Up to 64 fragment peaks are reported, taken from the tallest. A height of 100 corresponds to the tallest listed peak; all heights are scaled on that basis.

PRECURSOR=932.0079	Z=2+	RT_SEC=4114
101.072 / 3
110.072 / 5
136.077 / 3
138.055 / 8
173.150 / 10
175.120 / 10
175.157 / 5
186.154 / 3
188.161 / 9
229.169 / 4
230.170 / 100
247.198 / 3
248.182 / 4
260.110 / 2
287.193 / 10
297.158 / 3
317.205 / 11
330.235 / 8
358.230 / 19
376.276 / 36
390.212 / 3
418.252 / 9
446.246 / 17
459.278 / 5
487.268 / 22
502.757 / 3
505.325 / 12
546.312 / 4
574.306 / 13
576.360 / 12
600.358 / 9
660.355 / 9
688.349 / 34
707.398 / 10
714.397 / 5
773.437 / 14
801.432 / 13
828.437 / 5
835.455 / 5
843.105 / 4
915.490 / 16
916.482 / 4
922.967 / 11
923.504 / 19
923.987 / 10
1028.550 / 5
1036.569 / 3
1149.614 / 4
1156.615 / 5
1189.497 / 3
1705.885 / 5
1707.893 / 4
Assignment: (tmt)-QELNNSLQMAEK(tmt)
Est. probability: 99%
Explained intensity: 54%
Cleavages seen: 11 of 11
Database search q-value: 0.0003
Source protein: Clusterin (CLU, A0ABI7ZKA1)
Residues: 334-345
Measured neutral mass: 1862.001 Da
Order taken from the database: none
Fragment annotation: Q immonium (101.072), cleaved tag (230.170), a1 (330.235), b1 (358.230), y1 (376.276), a2 (459.278), b2 (487.268), y2 (505.325), y3 (576.360), b3 (600.358), y4 (707.398), b4 (714.397), b5 (828.437), y5 (835.455), b6 (915.490), p-NH3++ (923.504), b7 (1028.550), y8 (1149.614), b8 (1156.615)

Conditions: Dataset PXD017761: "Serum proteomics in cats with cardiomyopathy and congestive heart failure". Sample species: Felis catus. Recorded for this sample: material: serum. Cleavage enzyme: trypsin. The mass spectrometer was Q Exactive.